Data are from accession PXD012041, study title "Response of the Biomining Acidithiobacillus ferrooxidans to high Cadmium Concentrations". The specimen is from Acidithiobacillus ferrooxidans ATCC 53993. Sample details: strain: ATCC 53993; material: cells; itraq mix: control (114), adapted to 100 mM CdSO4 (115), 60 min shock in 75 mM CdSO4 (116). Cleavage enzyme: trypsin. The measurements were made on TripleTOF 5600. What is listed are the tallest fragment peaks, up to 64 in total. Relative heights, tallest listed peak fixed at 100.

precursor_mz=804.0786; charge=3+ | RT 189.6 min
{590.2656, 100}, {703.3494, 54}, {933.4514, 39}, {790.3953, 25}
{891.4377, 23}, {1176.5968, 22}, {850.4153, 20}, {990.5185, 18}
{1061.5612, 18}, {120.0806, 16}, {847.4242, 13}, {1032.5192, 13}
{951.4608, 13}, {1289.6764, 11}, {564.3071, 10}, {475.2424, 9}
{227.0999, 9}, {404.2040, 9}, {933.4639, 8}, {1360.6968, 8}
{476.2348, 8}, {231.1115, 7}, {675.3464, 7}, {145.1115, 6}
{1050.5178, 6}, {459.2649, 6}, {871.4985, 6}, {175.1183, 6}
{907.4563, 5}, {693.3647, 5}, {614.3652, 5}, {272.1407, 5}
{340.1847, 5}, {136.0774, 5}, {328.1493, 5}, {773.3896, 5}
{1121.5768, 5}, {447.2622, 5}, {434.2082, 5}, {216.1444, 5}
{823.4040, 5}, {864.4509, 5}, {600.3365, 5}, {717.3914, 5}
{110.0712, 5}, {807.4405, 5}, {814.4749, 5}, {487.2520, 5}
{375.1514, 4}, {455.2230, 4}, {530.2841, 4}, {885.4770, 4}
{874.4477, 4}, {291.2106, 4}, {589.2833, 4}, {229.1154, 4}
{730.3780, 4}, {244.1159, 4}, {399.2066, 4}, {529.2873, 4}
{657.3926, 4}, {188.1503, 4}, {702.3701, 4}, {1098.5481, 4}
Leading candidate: (+144.10)-AMGADIFTVALDAVTPEIFER - near certain
Mods: an iTRAQ 4-plex tag on the N-terminus; Chemical formula: C106[13C]3H172N25[15N]O33S; Calculated mass: 2409.2372 Da; Intensity explained: 69%; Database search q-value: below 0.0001; Observed mass: 2409.214 Da
Matched peaks: 175.1183 = y1, 564.3071 = y4, 790.3953 = y6, 891.4377 = y7, 990.5185 = y8, 1061.5612 = y9, 1176.5968 = y10, 1289.6764 = y11, 1360.6968 = y12, 730.3780 = y13 2+, 1032.5192 = y19 2+, 216.1444 = b1, 404.2040 = b3, 475.2424 = b4, 590.2656 = b5, 703.3494 = b6, 850.4153 = b7, 951.4608 = b8, 1050.5178 = b9, 1121.5768 = b10, 434.2082 = y3-NH3, 675.3464 = y5-H2O, 773.3896 = y6-NH3, 487.2520 = y8-NH3 2+, 933.4639 = b8-H2O, 188.1503 = a1, 227.0999 = int PE, 229.1154 = int DI, 328.1493 = int TPE, 340.1847 = int PEI, 120.0806 = F immonium